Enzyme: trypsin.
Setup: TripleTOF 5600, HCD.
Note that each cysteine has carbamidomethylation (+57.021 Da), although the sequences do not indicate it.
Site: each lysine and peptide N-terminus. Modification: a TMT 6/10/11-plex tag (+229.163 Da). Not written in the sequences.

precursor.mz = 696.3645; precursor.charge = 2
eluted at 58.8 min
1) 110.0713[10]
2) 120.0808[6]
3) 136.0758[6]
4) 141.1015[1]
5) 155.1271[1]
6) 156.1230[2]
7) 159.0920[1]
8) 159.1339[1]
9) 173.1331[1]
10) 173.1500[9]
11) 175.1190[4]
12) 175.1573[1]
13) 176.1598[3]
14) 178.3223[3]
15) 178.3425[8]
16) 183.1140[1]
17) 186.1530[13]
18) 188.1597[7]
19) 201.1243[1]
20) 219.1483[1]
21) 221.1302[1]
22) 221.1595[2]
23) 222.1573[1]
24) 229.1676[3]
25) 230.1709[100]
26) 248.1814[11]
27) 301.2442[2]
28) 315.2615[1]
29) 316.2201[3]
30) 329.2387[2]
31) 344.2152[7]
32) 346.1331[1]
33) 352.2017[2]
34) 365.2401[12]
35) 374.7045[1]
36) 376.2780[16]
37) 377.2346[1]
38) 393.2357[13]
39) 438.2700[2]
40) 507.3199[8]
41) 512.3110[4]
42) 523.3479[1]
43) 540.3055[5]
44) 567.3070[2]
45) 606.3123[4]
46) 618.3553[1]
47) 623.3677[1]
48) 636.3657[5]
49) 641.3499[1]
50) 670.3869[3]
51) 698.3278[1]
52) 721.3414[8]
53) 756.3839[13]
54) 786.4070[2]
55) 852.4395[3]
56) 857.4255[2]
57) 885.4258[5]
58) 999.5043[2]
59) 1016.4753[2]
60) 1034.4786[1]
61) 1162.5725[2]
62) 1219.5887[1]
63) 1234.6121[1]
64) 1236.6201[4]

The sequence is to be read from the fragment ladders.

Precursor neutral mass is 1390.714 Da (m/z 696.3645, charge state 2+).

Start at 19.018 (water plus a proton) and follow the y series from the C-terminus:
y1 376.2780: +357.2602 = K(+229.16)
y2 507.3199: +131.0419 = M
y3 636.3657: +129.0458 = E
y5 852.4395: +216.0738 = a mass that would fit D + T, or E + S
y6 999.5043: +147.0648 = F
Last y ion to whole peptide (MH+): 392.22 = Y with the terminal +229.16

Reading from the N-terminal end, the b series starts at a proton (1.007):
b1 393.2357: +392.2284 = Y with the terminal +229.16
b2 540.3055: +147.0698 = F
b3 641.3499: +101.0444 = T
b4 756.3839: +115.0340 = D
b5 885.4258: +129.0419 = E
b6 1016.4753: +131.0495 = M
Final b -> MH+ less water: 357.24 = K(+229.16)

The sequence assigned to this spectrum is YFTDEMK, and its computed mass is 1390.721 Da.

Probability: 0.90
Annotated peaks:
| m/z | ion |
|---|---|
| 230.17 | tag ion |
| 376.28 | y1 |
| 393.24 | b1 |
| 756.38 | b4 |
| 365.24 | a1 |
| 507.32 | y2 |
| 136.08 | Y immonium |
| 120.08 | F immonium |
| 885.43 | b5 |
| 540.31 | b2 |
| 636.37 | y3 |
| 512.31 | a2 |
| 852.44 | y5 |
| 999.50 | y6 |
| 857.43 | a5 |
| 1016.48 | b6 |
| 618.36 | y3-H2O |
| 641.35 | b3 |